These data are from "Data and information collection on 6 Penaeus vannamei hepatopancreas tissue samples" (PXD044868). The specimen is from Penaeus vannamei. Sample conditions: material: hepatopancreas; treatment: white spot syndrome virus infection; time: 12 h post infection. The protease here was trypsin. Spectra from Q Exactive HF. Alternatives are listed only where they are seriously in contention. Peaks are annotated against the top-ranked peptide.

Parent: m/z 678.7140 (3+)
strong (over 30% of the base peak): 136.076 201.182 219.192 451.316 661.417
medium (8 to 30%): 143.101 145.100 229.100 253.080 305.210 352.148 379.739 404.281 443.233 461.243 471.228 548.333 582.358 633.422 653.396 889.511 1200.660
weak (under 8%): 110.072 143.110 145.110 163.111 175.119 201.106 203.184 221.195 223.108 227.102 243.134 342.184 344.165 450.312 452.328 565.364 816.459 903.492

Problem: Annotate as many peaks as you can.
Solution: y1 +K[+304.2054] 451.32; y2 +M 582.36; y3 +A 653.40; y4 +Y 816.46; y5 +S 903.49; b1 +[+304.2054]-V 404.28; b3 +SG 548.33; b4 +I 661.42; b6 +PM 889.51; b9-18 1200.66; a4 633.42; int. PM-28 201.11; int. PM 229.10; int. LE 243.13; int. IPM 342.18; int. PMLE 471.23; immonium Y 136.08; cleaved tag 305.21

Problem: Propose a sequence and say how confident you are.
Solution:
1) [+304.2054]-VSGIPMLESYAMK[+304.2054]: 0.99

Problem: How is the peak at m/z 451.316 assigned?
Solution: mz=451.316; ion=y1; description=the last residue (K), charge 1+